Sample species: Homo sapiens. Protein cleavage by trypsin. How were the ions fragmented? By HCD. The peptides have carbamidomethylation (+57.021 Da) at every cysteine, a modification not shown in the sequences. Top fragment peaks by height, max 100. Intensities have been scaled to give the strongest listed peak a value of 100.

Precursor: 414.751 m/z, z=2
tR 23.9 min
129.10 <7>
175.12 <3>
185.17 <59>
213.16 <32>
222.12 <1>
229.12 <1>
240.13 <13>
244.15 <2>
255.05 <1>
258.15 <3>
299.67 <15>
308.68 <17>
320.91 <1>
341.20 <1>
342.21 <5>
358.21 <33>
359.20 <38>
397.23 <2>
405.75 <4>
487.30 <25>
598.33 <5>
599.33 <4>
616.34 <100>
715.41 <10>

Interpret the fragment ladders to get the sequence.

Given a precursor m/z of 414.751 and a charge of 2+, the neutral mass equals 827.487 Da.

y ions, from the C-terminus, starting at water plus a proton (19.018):
y1 175.12: +156.10 = R
y3 359.20: +184.08 = possibly P + S
y4 487.30: +128.10 = K
y5 616.34: +129.04 = E
y6 715.41: +99.07 = V
Last y ion to whole peptide (MH+): 113.08 = L/I

Reading, N- to C-terminus: LVEK<gap 184.08>R (unresolved stretches are given as masses). L = Leu or Ile.

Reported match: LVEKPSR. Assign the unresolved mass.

- PS: calculated 184.085, observed 184.08
Whole peptide: calculated 827.487 Da, measured 827.487.

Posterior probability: 99%
Fragment matches: 616.34 [y5]; 185.17 [a2]; 359.20 [y3]; 358.21 [y6++]; 213.16 [b2]; 487.30 [y4]; 308.68 [y5++]; 299.67 [y5-H2O++]; 240.13 [EK-H2O internal]; 715.41 [y6]; 598.33 [y5-H2O]; 405.75 [prec-H2O++]; 258.15 [EK internal]; 175.12 [y1]; 244.15 [y4++]; 229.12 [VE internal]; 341.20 [y3-H2O]